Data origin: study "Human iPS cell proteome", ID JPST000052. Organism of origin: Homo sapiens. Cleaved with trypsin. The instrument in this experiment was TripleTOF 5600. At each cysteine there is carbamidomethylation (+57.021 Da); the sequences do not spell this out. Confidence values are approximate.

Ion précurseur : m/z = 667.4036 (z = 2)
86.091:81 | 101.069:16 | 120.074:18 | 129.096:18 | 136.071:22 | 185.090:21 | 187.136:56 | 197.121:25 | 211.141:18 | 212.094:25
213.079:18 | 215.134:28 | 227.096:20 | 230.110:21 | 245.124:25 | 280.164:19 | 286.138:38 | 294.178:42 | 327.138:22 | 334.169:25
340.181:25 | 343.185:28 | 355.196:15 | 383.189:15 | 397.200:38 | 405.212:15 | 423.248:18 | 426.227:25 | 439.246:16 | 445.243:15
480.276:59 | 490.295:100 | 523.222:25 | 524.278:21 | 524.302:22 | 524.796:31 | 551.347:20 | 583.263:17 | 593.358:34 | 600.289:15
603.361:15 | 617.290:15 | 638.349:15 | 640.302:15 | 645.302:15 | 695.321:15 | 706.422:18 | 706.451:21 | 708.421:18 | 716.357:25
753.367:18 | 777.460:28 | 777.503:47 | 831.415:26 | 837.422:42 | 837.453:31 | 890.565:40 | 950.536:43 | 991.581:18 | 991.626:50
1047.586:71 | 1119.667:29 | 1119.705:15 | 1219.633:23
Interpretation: TLQTIALLGYLK
P(correct): 99%
Chemical formula: C63H108N14O17
Calculated monoisotopic mass: 1332.8017 Da
Share of listed intensity explained: 18%
Protein's organism: Homo sapiens
Stretches of unproven order: T1-L2, I5-A6, G9-K12
Peak assignments:
480.276	y4
991.626	y9
890.565	y8
593.358	y5
1119.667	y10
215.134	b2
426.227	b4-H2O
706.451	y6
551.347	y10-H2O 2+
101.069	immonium Q